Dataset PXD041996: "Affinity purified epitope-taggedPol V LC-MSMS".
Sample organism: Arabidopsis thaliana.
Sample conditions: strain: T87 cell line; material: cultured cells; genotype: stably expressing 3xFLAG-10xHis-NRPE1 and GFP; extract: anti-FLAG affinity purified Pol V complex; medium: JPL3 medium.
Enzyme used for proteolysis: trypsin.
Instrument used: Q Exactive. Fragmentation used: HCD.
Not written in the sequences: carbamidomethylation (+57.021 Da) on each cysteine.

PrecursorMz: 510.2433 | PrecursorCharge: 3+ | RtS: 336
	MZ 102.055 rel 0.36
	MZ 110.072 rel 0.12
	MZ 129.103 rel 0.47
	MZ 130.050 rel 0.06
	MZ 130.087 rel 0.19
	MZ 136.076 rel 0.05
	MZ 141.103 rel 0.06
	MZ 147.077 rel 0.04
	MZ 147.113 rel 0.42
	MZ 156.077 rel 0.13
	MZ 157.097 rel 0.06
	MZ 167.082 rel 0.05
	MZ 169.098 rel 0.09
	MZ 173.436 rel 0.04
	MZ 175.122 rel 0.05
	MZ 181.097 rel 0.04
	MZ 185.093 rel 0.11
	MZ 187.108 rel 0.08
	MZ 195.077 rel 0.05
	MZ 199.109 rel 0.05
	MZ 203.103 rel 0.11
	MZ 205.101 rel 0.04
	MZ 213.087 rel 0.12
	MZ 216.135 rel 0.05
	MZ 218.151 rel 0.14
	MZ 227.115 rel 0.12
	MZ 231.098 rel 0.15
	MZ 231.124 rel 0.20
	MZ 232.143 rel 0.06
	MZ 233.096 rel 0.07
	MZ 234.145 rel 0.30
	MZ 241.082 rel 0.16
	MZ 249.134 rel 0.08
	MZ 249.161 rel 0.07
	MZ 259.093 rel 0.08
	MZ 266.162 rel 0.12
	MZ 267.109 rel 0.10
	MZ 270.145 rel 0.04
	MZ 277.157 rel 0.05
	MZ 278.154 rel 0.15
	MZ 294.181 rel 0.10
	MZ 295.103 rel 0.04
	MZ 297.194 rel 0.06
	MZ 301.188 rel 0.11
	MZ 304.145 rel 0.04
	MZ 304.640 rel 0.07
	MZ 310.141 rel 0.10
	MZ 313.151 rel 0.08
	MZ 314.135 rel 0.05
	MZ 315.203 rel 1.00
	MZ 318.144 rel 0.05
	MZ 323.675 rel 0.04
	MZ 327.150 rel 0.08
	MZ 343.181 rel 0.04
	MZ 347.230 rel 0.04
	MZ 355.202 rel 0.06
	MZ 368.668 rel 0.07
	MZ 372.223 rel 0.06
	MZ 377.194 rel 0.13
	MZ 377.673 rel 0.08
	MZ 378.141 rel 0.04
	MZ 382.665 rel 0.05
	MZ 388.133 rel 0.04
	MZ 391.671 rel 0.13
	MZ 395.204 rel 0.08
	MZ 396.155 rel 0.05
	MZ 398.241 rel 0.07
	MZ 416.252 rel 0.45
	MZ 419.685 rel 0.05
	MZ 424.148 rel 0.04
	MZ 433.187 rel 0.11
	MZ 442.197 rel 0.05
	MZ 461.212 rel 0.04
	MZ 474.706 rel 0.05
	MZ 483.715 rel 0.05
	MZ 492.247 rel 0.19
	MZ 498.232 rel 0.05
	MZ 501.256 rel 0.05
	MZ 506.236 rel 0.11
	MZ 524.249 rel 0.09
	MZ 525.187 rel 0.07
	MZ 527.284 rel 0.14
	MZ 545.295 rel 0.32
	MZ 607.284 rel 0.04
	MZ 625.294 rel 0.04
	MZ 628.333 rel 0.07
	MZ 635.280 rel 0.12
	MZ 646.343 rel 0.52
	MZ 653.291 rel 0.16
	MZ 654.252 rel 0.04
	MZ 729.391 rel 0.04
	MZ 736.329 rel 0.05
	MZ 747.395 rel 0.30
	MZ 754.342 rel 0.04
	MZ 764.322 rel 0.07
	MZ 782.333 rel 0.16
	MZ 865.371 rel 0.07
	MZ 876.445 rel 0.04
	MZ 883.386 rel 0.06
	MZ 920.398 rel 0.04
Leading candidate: KHEEEETTETPAK
Match confidence: 98%
Also possible: n/a
PTMs: none; Elemental formula: C63H101N17O27; Theoretical neutral mass: 1527.7053 Da; Matched intensity: 69%; Bonds covered: 11 of 12; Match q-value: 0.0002; Order not shown by the fragments: K1-H2
Matched peaks:
m/z 315.203: y3
m/z 646.343: y6
m/z 129.103: y1-H2O
m/z 416.252: y4
m/z 147.113: y1
m/z 102.055: Imm-E
m/z 545.295: y5
m/z 747.395: y7
m/z 130.087: y1-NH3
m/z 782.333: b6
m/z 241.082: EE-H2O internal
m/z 653.291: b5
m/z 231.098: ET internal
m/z 527.284: y5-H2O
m/z 218.151: y2
m/z 377.194: b3-H2O
m/z 391.671: b6 2+
m/z 266.162: b2
m/z 110.072: Imm-H
m/z 213.087: ET-H2O internal
m/z 635.280: b5-H2O
m/z 185.093: TT-H2O internal
m/z 203.103: TT internal
m/z 433.187: b7-H2O 2+
m/z 506.236: b4-H2O
m/z 267.109: HE internal
m/z 169.098: PA internal
m/z 524.249: b4
m/z 327.150: b5 2+
m/z 249.134: b2-NH3
m/z 259.093: EE internal
m/z 395.204: b3
m/z 764.322: b6-H2O
m/z 628.333: y6-H2O
m/z 865.371: b7-H2O
m/z 398.241: y4-H2O
m/z 297.194: y3-H2O
m/z 141.103: PA-CO internal
m/z 883.386: b7
m/z 483.715: b8-H2O 2+
m/z 382.665: b6-H2O 2+
m/z 199.109: TP internal
m/z 318.144: b5-H2O 2+
m/z 396.155: HEE internal
m/z 442.197: b7 2+
m/z 270.145: TPA internal
m/z 754.342: a6
m/z 181.097: TP-H2O internal
m/z 323.675: y6 2+
m/z 388.133: EEE internal
m/z 625.294: a5
m/z 378.141: HEE-H2O internal